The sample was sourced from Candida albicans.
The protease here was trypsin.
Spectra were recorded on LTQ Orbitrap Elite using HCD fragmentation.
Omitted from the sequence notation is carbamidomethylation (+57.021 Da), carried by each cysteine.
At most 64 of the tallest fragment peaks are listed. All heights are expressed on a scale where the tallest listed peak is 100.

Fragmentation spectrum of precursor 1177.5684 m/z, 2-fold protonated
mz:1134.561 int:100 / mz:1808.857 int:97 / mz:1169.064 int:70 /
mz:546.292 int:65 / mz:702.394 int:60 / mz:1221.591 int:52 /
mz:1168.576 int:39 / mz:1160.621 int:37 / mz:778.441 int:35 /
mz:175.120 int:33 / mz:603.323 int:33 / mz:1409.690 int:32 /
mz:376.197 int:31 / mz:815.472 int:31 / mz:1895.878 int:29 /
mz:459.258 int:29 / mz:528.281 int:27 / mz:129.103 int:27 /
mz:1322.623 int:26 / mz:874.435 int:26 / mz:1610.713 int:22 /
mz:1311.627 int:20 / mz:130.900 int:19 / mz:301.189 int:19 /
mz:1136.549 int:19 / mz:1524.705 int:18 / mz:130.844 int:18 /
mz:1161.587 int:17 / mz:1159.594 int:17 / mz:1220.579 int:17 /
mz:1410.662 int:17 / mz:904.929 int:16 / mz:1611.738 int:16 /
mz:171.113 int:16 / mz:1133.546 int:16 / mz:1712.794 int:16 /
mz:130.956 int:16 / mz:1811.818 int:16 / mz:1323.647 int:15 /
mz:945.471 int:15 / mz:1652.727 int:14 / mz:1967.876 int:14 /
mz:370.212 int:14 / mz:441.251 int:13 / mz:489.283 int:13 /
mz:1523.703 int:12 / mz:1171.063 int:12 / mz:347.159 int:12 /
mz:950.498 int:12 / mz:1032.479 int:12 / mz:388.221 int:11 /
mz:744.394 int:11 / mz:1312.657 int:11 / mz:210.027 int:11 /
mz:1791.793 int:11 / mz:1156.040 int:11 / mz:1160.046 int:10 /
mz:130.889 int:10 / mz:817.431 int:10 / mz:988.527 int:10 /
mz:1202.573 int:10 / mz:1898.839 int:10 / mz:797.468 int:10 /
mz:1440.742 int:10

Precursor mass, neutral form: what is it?
2353.122 Da = 2 × (m/z − 1.00728).

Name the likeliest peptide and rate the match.
- KATSASPTSNSTSPYGDVNLSNR (confident)

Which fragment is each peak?
y1+ (175.120); b3+ (301.189); TSAS internal (347.159); b4-H2O+ (370.212); y3+ (376.197); b4+ (388.221); b5-H2O+ (441.251); b5+ (459.258); y4+ (489.283); b6-H2O+ (528.281); b6+ (546.292); y5+ (603.323); y6+ (702.394); b8+ (744.394); y7+ (817.431); y8+ (874.435); y17++ (904.929); b10+ (945.471); b12+ (1133.546); y10+ (1134.561); prec-H2O++ (1168.576); prec-NH3++ (1169.064); b13-H2O+ (1202.573); b13+ (1220.579); y11+ (1221.591); y12+ (1322.623); y13+ (1409.690); y14+ (1523.703); y14+ 13C (1524.705); b17+ (1652.727); y17+ (1808.857); y18+ (1895.878)

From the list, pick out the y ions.
y1, y3, y4, y5, y6, y7, y8, y10, y11, y12, y13, y14, y17 and y18.

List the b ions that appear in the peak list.
b3, b4, b5, b6, b8, b10, b12, b13 and b17.

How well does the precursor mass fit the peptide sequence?
Calculation gives m/z 1177.5646, hence an error of +3.2 ppm.